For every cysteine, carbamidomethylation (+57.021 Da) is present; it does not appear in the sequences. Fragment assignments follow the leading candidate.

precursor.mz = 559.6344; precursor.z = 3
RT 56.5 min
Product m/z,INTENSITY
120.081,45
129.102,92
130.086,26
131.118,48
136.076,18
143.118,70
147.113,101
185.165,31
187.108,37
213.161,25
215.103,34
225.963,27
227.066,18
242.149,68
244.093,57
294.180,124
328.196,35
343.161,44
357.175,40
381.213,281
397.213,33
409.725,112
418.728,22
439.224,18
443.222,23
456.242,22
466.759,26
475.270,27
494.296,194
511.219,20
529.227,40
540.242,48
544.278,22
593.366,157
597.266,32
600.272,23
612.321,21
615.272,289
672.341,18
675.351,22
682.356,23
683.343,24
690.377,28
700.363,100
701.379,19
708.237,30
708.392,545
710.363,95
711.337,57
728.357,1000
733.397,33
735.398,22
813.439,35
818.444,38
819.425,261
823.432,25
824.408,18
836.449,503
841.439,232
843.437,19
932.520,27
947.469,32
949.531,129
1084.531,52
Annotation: imm F (120.081), y1-18 (129.102), y1-17 (130.086), y1 (147.113), internal VI-28 (185.165), internal DV-28 (187.108), internal VI (213.161), internal DV (215.103), internal LQ (242.149), internal QD (244.093), y2 (294.180), b3 (328.196), internal QDV (343.161), internal LQD (357.175), y3 (381.213), y7-18^2 (409.725), y7^2 (418.728), b4 (443.222), internal LQDV (456.242), y8-17^2 (466.759), y8^2 (475.270), y4 (494.296), b5-18 (540.242), y5 (593.366), b6-18 (597.266), b6 (615.272), y12^2 (675.351), y6-18 (690.377), a7 (700.363), y6 (708.392), b7 (728.357), y7-18 (818.444), y7-17 (819.425), b8-18 (823.432), b8-17 (824.408), y7 (836.449), b8 (841.439), y8 (949.531), b10 (1084.531)
First choice: KAQDDGLLQDVISFK (prob. 99%)
Precursor error: +1.9 ppm | Cleavages seen: 11 of 14 | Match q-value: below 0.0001 | Measured neutral mass: 1675.881 Da

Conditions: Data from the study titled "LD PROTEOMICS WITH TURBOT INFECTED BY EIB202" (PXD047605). The specimen is from Scophthalmus maximus. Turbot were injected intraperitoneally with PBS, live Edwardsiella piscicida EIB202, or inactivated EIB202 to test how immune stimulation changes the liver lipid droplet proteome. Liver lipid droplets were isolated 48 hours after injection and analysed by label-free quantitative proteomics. Experimental condition: material: liver lipid droplets; time: 48 hours post-injection; treatment: PBS injection (control). Protease for the digest: trypsin. How were the spectra acquired? On Q Exactive HF, using HCD.